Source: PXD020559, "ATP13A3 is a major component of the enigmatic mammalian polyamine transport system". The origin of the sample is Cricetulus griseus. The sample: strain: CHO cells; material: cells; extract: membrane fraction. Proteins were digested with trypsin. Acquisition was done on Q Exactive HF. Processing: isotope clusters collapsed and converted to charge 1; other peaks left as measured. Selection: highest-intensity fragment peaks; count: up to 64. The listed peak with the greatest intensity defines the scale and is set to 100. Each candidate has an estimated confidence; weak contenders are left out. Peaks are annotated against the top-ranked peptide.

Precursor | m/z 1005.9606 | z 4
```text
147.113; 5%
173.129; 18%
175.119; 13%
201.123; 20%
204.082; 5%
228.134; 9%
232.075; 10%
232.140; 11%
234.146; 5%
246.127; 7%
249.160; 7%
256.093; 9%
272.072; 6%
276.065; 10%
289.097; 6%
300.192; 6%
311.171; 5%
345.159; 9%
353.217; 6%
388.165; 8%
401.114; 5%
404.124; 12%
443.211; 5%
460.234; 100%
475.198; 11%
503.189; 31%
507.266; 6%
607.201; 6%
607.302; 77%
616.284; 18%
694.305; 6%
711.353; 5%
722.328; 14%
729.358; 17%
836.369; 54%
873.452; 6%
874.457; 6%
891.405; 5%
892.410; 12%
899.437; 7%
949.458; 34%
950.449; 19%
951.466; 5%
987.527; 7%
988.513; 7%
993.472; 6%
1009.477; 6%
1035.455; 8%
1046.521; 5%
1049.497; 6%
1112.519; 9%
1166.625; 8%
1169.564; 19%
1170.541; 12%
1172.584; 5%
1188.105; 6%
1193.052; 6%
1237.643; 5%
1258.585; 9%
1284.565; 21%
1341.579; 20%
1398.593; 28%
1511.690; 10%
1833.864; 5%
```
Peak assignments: 175.119: y1 | 232.140: y2 | 460.234: y4 | 607.302: y5 | 722.328: y6 | 836.369: y7 | 949.458: y8 | 1112.519: y9 | 1284.565: y11 | 1341.579: y12 | 1398.593: y13 | 1511.690: y14 | 276.065: b2 | 404.124: b4 | 503.189: b5 | 616.284: b6 | 729.358: b7 | 892.410: b8 | 993.472: b9 | 443.211: y4-NH3 | 711.353: b7-H2O | 475.198: a5 | 228.134: int QV | 232.075: int C[Carbamidomethyl]A | 289.097: int QC[Carbamidomethyl] | 388.165: int C[Carbamidomethyl]AGV
Assignment: DC[Carbamidomethyl]AGVILYTAEC[Carbamidomethyl]ATQVALDGIQC[Carbamidomethyl]LGGN[Deamidated]GYINDFPMGR - 0.90
Formula: C171H266N46O58S4; Error: -0.7 ppm; Explained intensity: 65%; Backbone bonds with an ion: 19 of 36; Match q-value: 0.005; Source protein: Isovaleryl-CoA dehydrogenase, mitochondrial (Ivd, A0A9J7G720); Species: Cricetulus griseus; Precursor neutral mass: 4019.813 Da; Residues whose order the peaks leave open: D1-C2, A3-G4, A10-C23, N27-G28, P34-M35